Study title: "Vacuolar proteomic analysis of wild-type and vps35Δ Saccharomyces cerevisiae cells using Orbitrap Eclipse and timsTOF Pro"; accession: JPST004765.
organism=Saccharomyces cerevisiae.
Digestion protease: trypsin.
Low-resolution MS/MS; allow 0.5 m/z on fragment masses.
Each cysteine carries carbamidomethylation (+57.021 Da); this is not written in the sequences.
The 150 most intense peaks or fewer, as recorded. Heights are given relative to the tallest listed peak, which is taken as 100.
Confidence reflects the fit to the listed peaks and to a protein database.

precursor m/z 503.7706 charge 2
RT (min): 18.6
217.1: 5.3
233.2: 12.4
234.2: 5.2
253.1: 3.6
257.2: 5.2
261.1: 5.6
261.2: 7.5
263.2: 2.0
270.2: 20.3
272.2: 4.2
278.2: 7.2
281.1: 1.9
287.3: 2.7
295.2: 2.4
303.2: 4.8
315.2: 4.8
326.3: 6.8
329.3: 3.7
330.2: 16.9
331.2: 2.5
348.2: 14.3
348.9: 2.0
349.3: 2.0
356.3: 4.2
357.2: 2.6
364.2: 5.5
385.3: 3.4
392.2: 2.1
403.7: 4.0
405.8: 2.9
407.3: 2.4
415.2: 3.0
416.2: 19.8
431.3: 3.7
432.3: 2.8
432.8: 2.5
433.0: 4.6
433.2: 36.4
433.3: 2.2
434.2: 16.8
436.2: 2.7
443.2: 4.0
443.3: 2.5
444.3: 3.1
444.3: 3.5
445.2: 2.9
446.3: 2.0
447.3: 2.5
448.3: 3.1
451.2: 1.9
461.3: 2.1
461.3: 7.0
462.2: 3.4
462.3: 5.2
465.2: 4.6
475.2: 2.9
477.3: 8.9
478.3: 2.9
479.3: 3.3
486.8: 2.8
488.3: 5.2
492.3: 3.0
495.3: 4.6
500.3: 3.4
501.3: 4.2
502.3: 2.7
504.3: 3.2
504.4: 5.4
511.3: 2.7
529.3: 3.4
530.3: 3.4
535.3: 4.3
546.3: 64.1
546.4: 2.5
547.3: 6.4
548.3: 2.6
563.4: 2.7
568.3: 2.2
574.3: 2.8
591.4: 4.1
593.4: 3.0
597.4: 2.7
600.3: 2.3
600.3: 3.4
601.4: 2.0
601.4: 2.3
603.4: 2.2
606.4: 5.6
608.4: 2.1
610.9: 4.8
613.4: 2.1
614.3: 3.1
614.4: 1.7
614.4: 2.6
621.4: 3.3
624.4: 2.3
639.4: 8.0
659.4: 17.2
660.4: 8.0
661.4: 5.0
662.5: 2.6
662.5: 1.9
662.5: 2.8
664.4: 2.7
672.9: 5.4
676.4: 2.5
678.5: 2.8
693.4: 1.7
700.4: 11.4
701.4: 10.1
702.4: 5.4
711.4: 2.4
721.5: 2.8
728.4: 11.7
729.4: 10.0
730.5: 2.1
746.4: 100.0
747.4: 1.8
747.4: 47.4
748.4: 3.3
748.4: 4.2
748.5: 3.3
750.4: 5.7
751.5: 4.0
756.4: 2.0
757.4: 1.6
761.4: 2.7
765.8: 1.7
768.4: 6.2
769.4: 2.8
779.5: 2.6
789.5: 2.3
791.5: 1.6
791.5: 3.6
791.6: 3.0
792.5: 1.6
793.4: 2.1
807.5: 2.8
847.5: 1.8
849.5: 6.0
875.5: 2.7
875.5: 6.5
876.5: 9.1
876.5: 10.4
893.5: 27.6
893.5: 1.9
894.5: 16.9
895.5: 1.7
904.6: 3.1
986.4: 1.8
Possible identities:
- IFSIIYNH - 0.99
Theoretical neutral mass: 1005.5284 Da | Mass error: -1.7 ppm | Bond coverage: 6 of 7 | Residues whose order the peaks leave open: N7-H8
Fragment matches: 746.4 -> y6; 546.3 -> y4; 433.2 -> y3; 893.5 -> y7; 270.2 -> y2; 416.2 -> y3-NH3; 659.4 -> y5; 330.2 -> b3-H2O; 348.2 -> b3; 233.2 -> a2; 728.4 -> y6-H2O; 876.5 -> y7-NH3; 660.4 -> y5 M+1; 261.2 -> b2; 461.3 -> b4; 875.5 -> y7-H2O; 574.3 -> b5; 443.3 -> b4-H2O; 747.4 -> y6 M+1